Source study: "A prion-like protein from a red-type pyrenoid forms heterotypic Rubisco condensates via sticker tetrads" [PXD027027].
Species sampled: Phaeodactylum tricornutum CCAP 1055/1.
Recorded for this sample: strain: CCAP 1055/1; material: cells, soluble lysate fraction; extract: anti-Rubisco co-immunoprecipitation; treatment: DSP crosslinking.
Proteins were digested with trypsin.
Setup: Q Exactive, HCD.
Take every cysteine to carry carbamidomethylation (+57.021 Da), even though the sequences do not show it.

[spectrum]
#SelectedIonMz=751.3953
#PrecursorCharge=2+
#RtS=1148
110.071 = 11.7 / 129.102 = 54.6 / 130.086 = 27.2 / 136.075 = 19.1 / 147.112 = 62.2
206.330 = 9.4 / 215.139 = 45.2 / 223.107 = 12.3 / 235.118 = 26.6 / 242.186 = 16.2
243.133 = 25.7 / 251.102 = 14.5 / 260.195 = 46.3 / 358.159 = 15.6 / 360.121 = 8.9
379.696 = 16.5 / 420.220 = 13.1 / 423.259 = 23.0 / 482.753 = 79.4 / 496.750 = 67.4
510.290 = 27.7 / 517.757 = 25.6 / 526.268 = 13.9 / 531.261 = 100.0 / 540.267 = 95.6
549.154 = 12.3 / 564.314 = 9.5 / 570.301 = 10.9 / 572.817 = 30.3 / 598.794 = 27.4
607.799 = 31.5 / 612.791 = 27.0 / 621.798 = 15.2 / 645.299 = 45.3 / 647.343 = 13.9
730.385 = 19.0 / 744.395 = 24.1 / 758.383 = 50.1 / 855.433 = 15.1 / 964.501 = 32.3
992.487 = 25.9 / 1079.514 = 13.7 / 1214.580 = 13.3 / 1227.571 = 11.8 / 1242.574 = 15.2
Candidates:
  LEDMRIPHSYLK [0.99]
Elemental formula: C67H108N18O19S
Monoisotopic mass: 1500.7759 Da
Mass error: +0.1 ppm
Bonds covered: 9 of 11
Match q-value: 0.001
Protein match: Ribulose bisphosphate carboxylase large chain (rbcL, Q9TK52)
Residues: 139-150
Neutral mass: 1500.776 Da
Annotation:
m/z 110.071: H immonium
m/z 129.102: y1-H2O
m/z 130.086: y1-NH3
m/z 136.075: Y immonium
m/z 147.112: y1
m/z 215.139: a2
m/z 223.107: internal SY-CO
m/z 235.118: internal PH
m/z 242.186: y2-H2O
m/z 243.133: b2
m/z 251.102: internal SY
m/z 260.195: y2
m/z 358.159: b3
m/z 379.696: b6²⁺
m/z 423.259: y3
m/z 496.750: b8²⁺
m/z 510.290: y4
m/z 531.261: b9-H2O²⁺
m/z 540.267: b9²⁺
m/z 572.817: y9²⁺
m/z 612.791: b10-H2O²⁺
m/z 621.798: b10²⁺
m/z 645.299: b5
m/z 647.343: y5
m/z 730.385: a6
m/z 744.395: y6
m/z 758.383: b6
m/z 855.433: b7
m/z 964.501: a8
m/z 992.487: b8